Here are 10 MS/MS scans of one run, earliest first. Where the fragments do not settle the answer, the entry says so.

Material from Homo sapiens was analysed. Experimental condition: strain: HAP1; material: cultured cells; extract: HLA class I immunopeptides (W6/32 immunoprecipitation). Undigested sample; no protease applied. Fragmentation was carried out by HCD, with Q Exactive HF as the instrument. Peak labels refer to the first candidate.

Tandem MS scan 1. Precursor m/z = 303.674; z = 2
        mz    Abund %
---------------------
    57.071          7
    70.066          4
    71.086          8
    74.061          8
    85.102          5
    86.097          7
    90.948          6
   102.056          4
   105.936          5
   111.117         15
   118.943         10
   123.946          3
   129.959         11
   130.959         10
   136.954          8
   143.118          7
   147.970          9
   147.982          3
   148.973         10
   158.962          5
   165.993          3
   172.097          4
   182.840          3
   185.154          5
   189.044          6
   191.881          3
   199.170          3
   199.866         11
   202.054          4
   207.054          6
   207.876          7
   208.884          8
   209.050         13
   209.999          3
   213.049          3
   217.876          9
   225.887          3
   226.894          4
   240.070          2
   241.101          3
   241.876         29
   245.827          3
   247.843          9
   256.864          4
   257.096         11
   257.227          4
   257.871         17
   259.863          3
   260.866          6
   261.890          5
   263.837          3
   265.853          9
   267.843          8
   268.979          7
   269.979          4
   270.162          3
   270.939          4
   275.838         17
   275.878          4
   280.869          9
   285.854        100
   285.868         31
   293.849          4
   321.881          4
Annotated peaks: -
Putative IDs: no confident match

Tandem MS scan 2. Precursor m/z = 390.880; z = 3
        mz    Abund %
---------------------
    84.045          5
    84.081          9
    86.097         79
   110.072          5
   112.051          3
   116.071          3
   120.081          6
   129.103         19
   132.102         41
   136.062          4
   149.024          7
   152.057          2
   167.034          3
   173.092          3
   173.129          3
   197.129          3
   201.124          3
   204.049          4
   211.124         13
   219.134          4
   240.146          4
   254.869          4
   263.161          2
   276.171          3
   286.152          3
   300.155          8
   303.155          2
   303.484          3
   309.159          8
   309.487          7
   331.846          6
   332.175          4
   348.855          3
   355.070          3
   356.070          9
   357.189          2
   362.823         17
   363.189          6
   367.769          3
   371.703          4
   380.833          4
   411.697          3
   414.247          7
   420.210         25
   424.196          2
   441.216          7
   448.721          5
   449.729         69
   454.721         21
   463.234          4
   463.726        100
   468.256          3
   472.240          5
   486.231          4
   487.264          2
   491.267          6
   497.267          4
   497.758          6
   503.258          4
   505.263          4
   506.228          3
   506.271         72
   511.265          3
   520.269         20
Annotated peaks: -
Putative IDs: unidentified

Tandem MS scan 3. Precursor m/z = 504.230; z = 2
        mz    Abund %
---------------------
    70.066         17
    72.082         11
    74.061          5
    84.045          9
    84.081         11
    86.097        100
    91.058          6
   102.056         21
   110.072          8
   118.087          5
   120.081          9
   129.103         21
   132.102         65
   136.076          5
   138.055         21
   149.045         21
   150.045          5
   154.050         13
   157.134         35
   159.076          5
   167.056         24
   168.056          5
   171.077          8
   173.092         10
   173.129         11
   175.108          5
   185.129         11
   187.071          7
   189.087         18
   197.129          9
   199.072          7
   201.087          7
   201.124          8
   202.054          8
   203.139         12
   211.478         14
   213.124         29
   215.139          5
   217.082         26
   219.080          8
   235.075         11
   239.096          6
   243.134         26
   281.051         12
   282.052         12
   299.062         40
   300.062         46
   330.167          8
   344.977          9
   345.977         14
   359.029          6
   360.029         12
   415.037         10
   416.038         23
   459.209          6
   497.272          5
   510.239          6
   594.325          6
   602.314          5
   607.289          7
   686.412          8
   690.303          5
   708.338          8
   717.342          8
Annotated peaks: -
Putative IDs: unidentified

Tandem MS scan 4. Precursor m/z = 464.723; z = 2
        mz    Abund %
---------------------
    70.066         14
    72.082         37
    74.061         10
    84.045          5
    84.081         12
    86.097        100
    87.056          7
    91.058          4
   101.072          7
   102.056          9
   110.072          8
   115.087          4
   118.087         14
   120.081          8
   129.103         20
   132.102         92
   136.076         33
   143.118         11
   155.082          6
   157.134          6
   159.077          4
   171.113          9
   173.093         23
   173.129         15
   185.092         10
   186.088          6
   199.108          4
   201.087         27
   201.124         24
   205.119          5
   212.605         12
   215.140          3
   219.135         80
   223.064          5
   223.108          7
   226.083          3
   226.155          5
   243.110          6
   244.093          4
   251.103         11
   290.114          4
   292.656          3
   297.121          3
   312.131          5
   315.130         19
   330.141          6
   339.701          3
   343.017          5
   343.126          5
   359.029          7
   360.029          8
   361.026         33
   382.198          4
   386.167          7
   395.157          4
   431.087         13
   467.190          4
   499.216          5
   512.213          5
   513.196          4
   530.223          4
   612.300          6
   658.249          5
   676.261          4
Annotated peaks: -
Putative IDs: unidentified

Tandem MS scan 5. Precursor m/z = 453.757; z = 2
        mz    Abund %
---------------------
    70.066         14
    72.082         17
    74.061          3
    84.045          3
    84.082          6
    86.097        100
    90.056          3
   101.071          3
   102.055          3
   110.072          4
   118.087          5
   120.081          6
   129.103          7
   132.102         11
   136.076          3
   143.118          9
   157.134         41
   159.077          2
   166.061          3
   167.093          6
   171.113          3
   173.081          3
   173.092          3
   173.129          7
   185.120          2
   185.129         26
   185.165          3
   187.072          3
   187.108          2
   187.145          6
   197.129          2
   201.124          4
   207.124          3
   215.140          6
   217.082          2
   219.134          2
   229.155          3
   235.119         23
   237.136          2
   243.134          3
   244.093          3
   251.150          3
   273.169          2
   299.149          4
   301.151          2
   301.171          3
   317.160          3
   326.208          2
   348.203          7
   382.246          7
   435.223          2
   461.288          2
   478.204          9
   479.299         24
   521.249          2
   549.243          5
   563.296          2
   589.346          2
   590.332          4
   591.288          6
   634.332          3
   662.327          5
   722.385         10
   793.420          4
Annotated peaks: y(1) +L at 132.102, y(3) +HL at 382.246, y(4) +P at 479.299, y(6) +DQ at 722.385, y(7) +A at 793.420, b(2) +LA at 185.129, b(6) at 662.327, y(4)-H2O at 461.288, y(5)-NH3 at 590.332, a(2) at 157.134, a(6) at 634.332, internal AD-CO at 159.077, internal AD at 187.072, internal PH-CO at 207.124, internal PH at 235.119, internal DQ at 244.093, internal HL at 251.150, internal PHL at 348.203, internal DQPH at 478.204, imm(P) at 70.066, imm(Q-NH3) at 84.045, imm(L/I) at 86.097, imm(Q) at 101.071, imm(H) at 110.072
Putative IDs:
* LADQPHLL [fairly confident]

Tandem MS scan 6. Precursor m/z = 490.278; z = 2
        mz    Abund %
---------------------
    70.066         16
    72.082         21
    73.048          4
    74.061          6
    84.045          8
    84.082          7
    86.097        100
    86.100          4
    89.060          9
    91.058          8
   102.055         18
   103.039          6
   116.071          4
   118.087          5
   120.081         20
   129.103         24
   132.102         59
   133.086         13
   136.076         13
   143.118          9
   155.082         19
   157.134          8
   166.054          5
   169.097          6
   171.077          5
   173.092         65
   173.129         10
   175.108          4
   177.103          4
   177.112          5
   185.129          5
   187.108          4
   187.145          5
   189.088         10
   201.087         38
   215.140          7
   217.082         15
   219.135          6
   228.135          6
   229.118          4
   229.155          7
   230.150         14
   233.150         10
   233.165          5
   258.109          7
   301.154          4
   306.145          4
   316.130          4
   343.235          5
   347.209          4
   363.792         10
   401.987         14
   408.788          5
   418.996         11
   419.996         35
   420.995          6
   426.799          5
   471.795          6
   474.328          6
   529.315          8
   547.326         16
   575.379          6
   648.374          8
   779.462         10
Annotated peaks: y(1) +L at 132.102, y(2) +T at 233.150, y(4) +KL at 474.328, y(5) +T at 575.379, y(7) +GF at 779.462, b(2) +AE at 201.087, b(3) +G at 258.109, y(2)-H2O at 215.140, y(4)-NH3^2+ at 229.155, a(2) at 173.092, internal TK at 230.150, internal GFT at 306.145, internal TKL at 343.235, imm(T) at 74.061, imm(E-H2O) at 84.045, imm(K-NH3) at 84.082, imm(L/I) at 86.097, imm(E) at 102.055, imm(F) at 120.081
Putative IDs:
* AEGFTKLTL [fairly confident]

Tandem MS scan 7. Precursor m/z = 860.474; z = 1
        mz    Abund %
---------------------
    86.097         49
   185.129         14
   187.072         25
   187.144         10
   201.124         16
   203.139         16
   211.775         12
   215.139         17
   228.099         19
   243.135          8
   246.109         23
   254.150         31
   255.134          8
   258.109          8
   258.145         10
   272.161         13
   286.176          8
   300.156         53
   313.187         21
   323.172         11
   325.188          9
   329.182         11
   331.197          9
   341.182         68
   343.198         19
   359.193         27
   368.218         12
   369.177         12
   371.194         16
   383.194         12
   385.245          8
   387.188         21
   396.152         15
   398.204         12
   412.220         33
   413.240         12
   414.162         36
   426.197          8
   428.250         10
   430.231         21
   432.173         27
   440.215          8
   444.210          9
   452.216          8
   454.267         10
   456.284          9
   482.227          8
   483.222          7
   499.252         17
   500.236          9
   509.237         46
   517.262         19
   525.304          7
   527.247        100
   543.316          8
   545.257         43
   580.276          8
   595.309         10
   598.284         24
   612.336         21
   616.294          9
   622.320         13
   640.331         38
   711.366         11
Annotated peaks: y(2) +AI at 203.139, b(2) +GE at 187.072, b(3) +I at 300.156, b(4) +S at 387.188, b(5) +G at 444.210, b(6) +T at 545.257, y(2)-H2O at 185.129, y(5)-H2O at 456.284, y(6)-H2O at 543.316, b(4)-H2O at 369.177, b(5)-H2O at 426.197, b(6)-H2O at 527.247, b(7)-H2O at 640.331, b(8)-H2O at 711.366, a(3) at 272.161, a(4) at 359.193, a(6) at 517.262, internal SGT-H2O at 228.099, internal SGT at 246.109, internal ISG at 258.145, internal TIA at 286.176, internal GTIA at 343.198, imm(L/I) at 86.097
Putative IDs:
* GEISGTIAI [fairly confident]

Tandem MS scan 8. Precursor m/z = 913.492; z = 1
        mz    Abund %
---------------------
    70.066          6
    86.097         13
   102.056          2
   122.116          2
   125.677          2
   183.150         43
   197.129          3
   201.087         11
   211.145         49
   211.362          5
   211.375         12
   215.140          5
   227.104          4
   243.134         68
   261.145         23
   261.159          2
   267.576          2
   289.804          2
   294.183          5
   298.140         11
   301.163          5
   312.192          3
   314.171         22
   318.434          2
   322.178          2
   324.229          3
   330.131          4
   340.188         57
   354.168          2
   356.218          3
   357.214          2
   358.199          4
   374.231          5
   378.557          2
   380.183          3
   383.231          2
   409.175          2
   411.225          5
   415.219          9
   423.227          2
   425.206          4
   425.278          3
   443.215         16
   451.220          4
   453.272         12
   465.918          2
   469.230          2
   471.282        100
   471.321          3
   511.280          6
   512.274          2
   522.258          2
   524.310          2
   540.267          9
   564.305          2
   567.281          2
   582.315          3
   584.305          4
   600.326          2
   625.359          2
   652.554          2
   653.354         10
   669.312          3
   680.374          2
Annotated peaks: y(2) +EI at 261.145, y(3) +L at 374.231, y(4) +P at 471.282, y(5) +E at 600.326, b(2) +IE at 243.134, b(3) +A at 314.171, b(4) +E at 443.215, b(5) +P at 540.267, b(6) +L at 653.354, y(3)-H2O at 356.218, y(4)-H2O at 453.272, y(5)-H2O at 582.315, b(4)-H2O at 425.206, b(5)-H2O at 522.258, a(2) at 215.140, a(4) at 415.219, a(5) at 512.274, a(6) at 625.359, internal PL-CO at 183.150, internal EA at 201.087, internal PL at 211.145, internal EP at 227.104, internal AEP at 298.140, internal EPL-H2O at 322.178, internal EAE at 330.131, internal EPL at 340.188, internal AEPL at 411.225, internal EPLE at 469.230, imm(P) at 70.066, imm(L/I) at 86.097, imm(E) at 102.056
Putative IDs:
* IEAEPLEI [tentative]
* LEAEPIEL [doubtful]
The sequence fits with Ile and with Leu.

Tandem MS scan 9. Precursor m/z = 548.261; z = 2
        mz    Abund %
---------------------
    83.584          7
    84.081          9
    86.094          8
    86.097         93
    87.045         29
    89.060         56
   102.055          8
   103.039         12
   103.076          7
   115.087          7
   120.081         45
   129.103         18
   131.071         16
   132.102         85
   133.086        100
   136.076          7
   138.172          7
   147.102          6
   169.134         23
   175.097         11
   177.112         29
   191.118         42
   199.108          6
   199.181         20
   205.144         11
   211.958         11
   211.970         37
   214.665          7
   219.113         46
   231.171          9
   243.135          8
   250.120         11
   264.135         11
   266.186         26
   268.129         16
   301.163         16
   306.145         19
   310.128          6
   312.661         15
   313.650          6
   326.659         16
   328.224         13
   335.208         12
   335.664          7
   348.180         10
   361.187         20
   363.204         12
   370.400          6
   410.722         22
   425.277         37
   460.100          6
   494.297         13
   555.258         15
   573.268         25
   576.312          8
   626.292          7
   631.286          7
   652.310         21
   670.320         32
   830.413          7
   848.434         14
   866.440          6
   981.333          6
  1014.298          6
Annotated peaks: -
Putative IDs: no reliable match

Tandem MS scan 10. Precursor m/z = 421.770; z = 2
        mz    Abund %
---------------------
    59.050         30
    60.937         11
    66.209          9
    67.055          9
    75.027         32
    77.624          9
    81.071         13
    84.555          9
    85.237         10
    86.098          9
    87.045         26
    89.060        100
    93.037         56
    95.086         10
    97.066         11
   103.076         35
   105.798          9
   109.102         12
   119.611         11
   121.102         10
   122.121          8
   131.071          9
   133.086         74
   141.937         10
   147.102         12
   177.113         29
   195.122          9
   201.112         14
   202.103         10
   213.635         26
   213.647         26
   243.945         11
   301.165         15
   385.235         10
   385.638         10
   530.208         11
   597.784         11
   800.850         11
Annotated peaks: -
Putative IDs: unassigned